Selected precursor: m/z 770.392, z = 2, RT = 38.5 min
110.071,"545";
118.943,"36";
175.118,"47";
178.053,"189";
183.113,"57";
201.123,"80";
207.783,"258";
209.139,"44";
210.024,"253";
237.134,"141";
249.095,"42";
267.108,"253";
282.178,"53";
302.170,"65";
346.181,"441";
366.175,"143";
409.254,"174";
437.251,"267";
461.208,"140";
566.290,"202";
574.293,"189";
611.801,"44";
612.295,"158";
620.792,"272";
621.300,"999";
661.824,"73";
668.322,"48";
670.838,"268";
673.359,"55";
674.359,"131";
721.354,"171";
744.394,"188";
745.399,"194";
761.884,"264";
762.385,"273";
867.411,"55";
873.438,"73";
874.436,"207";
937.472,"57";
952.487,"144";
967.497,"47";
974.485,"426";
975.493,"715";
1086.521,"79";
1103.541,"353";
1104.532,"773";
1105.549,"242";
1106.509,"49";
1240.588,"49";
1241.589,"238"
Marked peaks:
* 110.071 = Imm-H
* 346.181 = y3
* 974.485 = y9
* 620.792 = y11(2+)
* 437.251 = b4
* 267.108 = HE internal
* 566.290 = b5
* 574.293 = y5
* 744.394 = y7
* 409.254 = a4
* 366.175 = VHE internal
* 237.134 = VH internal
* 461.208 = y4
* 201.123 = b2
* 873.438 = y8
* 661.824 = y12-NH3(2+)
* 183.113 = b2-H2O
* 867.411 = b8
* 673.359 = y6
* 282.178 = b3-H2O
* 1240.588 = y11
* 175.118 = y1
* 209.139 = VH-CO internal
* 249.095 = HE-H2O internal
Peptide candidates: {"VTVHETEAVIDNGR": "99%"}
Monoisotopic mass: 1538.7689 Da
Protein match: Polyribonucleotide nucleotidyltransferase (pnp, A0A9R0UBP2)
Specificity: one end was not made by the enzyme
Stretches of unproven order: V1-T2, N12-G13

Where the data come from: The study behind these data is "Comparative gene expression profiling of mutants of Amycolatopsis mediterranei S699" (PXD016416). Sample: Amycolatopsis mediterranei S699. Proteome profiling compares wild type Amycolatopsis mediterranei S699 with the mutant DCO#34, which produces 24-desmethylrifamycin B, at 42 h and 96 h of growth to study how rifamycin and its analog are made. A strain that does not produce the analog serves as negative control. Conditions of this sample: material: cells. Digestion was done with trypsin. Instrument = Q Exactive.